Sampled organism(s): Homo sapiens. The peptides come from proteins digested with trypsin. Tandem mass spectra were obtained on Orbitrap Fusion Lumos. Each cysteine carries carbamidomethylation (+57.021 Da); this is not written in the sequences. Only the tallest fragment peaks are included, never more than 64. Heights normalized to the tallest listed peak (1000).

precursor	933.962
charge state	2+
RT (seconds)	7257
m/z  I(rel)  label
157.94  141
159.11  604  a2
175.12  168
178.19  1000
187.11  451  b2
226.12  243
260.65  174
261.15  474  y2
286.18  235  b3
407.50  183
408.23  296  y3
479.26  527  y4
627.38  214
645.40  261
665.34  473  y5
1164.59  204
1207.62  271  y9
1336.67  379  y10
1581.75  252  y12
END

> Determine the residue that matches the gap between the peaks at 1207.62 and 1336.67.
The gap equals 129.05 and corresponds to glutamate (E), which has a residue mass of 129.04.

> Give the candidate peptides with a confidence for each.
{"SVVNMEWDKIWAFNK": 0.99}

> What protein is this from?
Bifunctional glutamate/proline--tRNA ligase (EPRS1, P07814), residues 483 to 497.

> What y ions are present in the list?
y2, y3, y4, y5, y9, y10 and y12.

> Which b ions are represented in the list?
b2 and b3.

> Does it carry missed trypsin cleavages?
1 left uncut: after K9.